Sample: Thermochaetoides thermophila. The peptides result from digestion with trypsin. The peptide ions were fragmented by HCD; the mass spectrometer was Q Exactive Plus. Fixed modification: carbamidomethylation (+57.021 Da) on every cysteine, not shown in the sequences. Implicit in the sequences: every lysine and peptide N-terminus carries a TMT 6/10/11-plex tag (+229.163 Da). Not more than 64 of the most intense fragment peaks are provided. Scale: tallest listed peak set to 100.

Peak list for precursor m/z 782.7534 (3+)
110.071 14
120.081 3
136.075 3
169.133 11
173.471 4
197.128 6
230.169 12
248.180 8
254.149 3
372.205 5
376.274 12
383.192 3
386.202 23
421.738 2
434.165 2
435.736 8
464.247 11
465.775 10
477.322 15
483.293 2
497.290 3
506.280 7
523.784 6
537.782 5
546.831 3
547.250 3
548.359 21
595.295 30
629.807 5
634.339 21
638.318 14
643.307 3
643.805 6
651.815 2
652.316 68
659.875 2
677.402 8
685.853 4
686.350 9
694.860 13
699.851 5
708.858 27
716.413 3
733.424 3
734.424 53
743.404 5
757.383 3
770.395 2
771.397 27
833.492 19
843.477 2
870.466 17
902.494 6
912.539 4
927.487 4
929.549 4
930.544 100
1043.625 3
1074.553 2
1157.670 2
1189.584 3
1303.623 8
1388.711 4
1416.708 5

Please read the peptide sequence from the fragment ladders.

Converting the precursor at m/z 782.7534 (3+) to neutral mass gives 2345.238 Da.

y series, C-terminal end first, starting from the mass of water plus a proton (19.018):
y1 376.274: +357.256 = K(+229.16)
y2 477.322: +101.048 = T
y3 548.359: +71.037 = A
y4 677.402: +129.043 = E
y5 734.424: +57.022 = G
y6 833.492: +99.068 = V
y7 930.544: +97.052 = P
y8 1043.625: +113.081 = L/I
y9 1157.670: +114.045 = N
Going from the last y ion to the whole peptide (MH+): 1188.58 = an unassigned stretch

From a start of one proton (1.007), the b ions read from the N-terminal end:
b2 506.280: +505.273 = a gap that may be E + F, after taking off the terminal +229.16 (this step gives no order)
b3 634.339: +128.059 = Q
b4 771.397: +137.058 = H
b5 870.466: +99.069 = V
b6 927.487: +57.021 = G
b7 1074.553: +147.066 = F
b8 1189.584: +115.031 = D
b9 1303.623: +114.039 = N
b10 1416.708: +113.085 = L/I

Sequence with mass gaps: [gap 505.273]QHVGFDNLPVGEATK. L stands for leucine or isoleucine, which have the same mass.

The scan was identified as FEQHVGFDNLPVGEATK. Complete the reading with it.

- (+229.16)-FE: calculated 505.274, observed 505.273
Its calculated mass is 2345.242 Da, and the precursor gives 2345.238.

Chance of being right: 0.99
Fragment annotation:
930.544 → y(7)
652.316 → b(9)²⁺
734.424 → y(5)
595.295 → b(8)²⁺
708.858 → b(10)²⁺
771.397 → b(4)
386.202 → b(4)²⁺
634.339 → b(3)
548.359 → y(3)
833.492 → y(6)
870.466 → b(5)
477.322 → y(2)
110.071 → immonium H
376.274 → y(1)
230.169 → cleaved tag
464.247 → b(6)²⁺
169.133 → PV-CO internal
465.775 → y(7)²⁺
1303.623 → b(9)
677.402 → y(4)
435.736 → b(5)²⁺
506.280 → b(2)
197.128 → PV internal
643.805 → b(9)-NH3²⁺
537.782 → b(7)²⁺
743.404 → a(4)
699.851 → b(10)-H2O²⁺
1416.708 → b(10)
927.487 → b(6)
912.539 → y(7)-H2O
1388.711 → a(10)
643.307 → b(9)-H2O²⁺
1189.584 → b(8)
254.149 → PVG internal
1043.625 → y(8)
383.192 → PVGE internal
716.413 → y(5)-H2O
120.081 → immonium F
757.383 → b(11)²⁺
1074.553 → b(7)
434.165 → GFDN internal
1157.670 → y(9)